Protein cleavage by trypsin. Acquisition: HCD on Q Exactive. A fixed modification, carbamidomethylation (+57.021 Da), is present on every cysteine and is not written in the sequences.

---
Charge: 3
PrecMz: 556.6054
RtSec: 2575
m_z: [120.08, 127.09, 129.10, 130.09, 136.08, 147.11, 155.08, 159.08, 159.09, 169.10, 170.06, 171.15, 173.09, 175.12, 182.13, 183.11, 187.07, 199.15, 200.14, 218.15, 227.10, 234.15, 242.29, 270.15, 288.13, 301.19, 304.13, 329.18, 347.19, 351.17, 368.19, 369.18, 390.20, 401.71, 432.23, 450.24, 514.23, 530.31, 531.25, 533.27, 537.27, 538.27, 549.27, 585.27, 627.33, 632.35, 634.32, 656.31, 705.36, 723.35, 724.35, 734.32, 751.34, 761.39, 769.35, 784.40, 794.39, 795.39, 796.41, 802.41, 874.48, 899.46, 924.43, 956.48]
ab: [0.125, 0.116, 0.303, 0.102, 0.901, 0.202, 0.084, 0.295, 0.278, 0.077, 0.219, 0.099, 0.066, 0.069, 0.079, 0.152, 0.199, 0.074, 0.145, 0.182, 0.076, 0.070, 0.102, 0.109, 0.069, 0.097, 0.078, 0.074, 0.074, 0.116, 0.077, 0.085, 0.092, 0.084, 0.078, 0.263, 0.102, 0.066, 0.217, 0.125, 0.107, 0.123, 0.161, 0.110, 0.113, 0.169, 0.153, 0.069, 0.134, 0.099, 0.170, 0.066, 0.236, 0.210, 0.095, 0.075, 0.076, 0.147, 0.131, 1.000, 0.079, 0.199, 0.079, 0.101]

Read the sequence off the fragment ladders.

The precursor ion at m/z 556.6054 carries charge 3+, so its neutral mass is 1666.794 Da.

Start at 19.018 (water plus a proton) and follow the y series from the C-terminus:
y1 147.11: +128.09 = K
y2 218.15: +71.04 = A
y3 347.19: +129.04 = E
y4 533.27: +186.08 = W
y5 634.32: +101.05 = T
y6 705.36: +71.04 = A
y7 802.41: +97.05 = P
y8 899.46: +97.05 = P
y9 956.48: +57.02 = G
Interval from the last y ion to the full peptide (MH+): 711.32 = a gap (residues unknown)

Take a proton (1.007) as the start and read the b series from the N-terminus:
b(n) 549.27: +548.26 = a gap (residues unknown)
b(n) 769.35: +220.08 = a gap (could be G + Y, in either order)

Between the cleavages of b 549.27 and y 956.48, by the precursor mass: 163.06 = Y

What the steps support is [548.26]YGPPATWEAK; they leave the rest open.

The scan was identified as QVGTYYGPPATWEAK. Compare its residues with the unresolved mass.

QVGTY accounts for the 548.26 gap (calc. 548.259).
Its calculated mass is 1666.799 Da, and the precursor gives 1666.794.

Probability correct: 99%
Marked peaks: 147.11 (y_1), 218.15 (y_2), 347.19 (y_3), 533.27 (y_4), 634.32 (y_5), 705.36 (y_6), 802.41 (y_7), 401.71 (y_7(2+)), 899.46 (y_8), 450.24 (y_8(2+)), 956.48 (y_9), 549.27 (b_5), 769.35 (b_7), 129.10 (y_1-H2O), 130.09 (y_1-NH3), 329.18 (y_3-H2O), 784.40 (y_7-H2O), 368.19 (b_4-H2O), 369.18 (b_4-NH3), 531.25 (b_5-H2O), 751.34 (b_7-H2O), 200.14 (a_2), 127.09 (int. GP-CO), 155.08 (int. GP), 159.08 (int. GT), 169.10 (int. PA), 173.09 (int. AT), 270.15 (int. PAT), 288.13 (int. TW), 585.27 (int. PATWE), 656.31 (int. PATWEA), 136.08 (Imm-Y), 159.09 (Imm-W)